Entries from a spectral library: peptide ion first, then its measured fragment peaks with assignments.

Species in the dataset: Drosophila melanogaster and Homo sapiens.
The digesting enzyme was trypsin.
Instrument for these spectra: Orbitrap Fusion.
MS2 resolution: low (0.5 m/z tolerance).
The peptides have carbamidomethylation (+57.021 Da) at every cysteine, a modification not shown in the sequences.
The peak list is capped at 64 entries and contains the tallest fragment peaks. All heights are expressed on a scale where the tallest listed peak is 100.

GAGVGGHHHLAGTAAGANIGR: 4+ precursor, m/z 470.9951
110.20 : 12
129.08 : 83 [b2]
130.08 : 17
136.07 : 30
147.08 : 18
175.08 : 28 [y1]
186.09 : 17 [b3]
200.12 : 15
215.15 : 16
226.15 : 17
232.17 : 57 [y2]
243.18 : 13
257.11 : 17
283.29 : 14
345.21 : 38 [y3]
346.24 : 12
425.27 : 15
426.15 : 14
433.31 : 12
434.29 : 14
442.15 : 31
443.14 : 16
448.34 : 25
451.35 : 12
459.20 : 96 [y4]
460.20 : 30 [y4 isotope]
462.38 : 49 [b10 2+]
465.40 : 12
497.39 : 17
498.20 : 19
503.51 : 13
504.17 : 16
513.23 : 17 [y5-NH3 or b18 3+]
520.32 : 13
526.25 : 32 [b12 2+]
530.25 : 21 [y5]
531.40 : 16
554.44 : 25
562.74 : 14
566.46 : 14
567.88 : 100 [b13-H2O 2+]
568.82 : 19
570.17 : 32
571.33 : 14
576.53 : 35
577.21 : 22
578.04 : 13
581.20 : 14
587.21 : 60 [y6]
588.18 : 22 [y6 isotope]
589.43 : 19
590.31 : 20
598.52 : 26
603.40 : 57
604.25 : 21
605.08 : 14
612.31 : 58 [b14 2+]
613.26 : 24
639.34 : 15
641.24 : 13
647.80 : 26 [b15 2+]
658.27 : 19 [y7]
676.35 : 48 [b16 2+]
677.26 : 13
Probability correct: 0.99

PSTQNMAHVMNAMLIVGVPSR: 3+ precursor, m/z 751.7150
110.48 : 12
157.48 : 14
175.51 : 7
185.51 : 23
213.49 : 8
268.45 : 7 [b3-H2O]
299.54 : 9
317.52 : 9
342.56 : 21
359.52 : 32 [y3]
420.46 : 8
434.72 : 62
458.49 : 13 [y4]
483.91 : 21 [b9 2+]
484.57 : 9
515.55 : 91 [y5]
516.53 : 22 [y5 isotope]
549.39 : 8 [b10 2+]
550.19 : 9
595.85 : 10
597.67 : 10
606.35 : 29 [b11 2+]
607.08 : 33
614.52 : 100 [y6]
615.50 : 36 [y6 isotope]
624.57 : 13
628.06 : 17
633.37 : 29
641.81 : 61 [b12 2+]
642.48 : 91
660.61 : 7
661.47 : 7
669.55 : 21
693.56 : 11
698.64 : 15 [b13-H2O 2+]
699.49 : 9
707.30 : 18 [b13 2+]
708.01 : 25
727.47 : 71 [y7]
728.45 : 30 [y7 isotope]
730.33 : 9 [b7]
755.42 : 11
763.78 : 15
764.49 : 18
840.51 : 49 [y8]
841.48 : 24 [y8 isotope]
867.33 : 12 [b8]
868.30 : 7 [b8 isotope]
869.38 : 7
893.41 : 10
894.40 : 7
966.39 : 9 [b9]
971.52 : 20 [y9]
972.50 : 13 [y9 isotope]
1035.18 : 13 [y19 2+]
1040.47 : 9 [b20 2+]
1041.45 : 8
1042.51 : 12
1043.54 : 7
1078.76 : 14 [y20 2+]
1156.57 : 13
1157.54 : 8
1287.59 : 9
1288.58 : 7
Probability correct: 0.99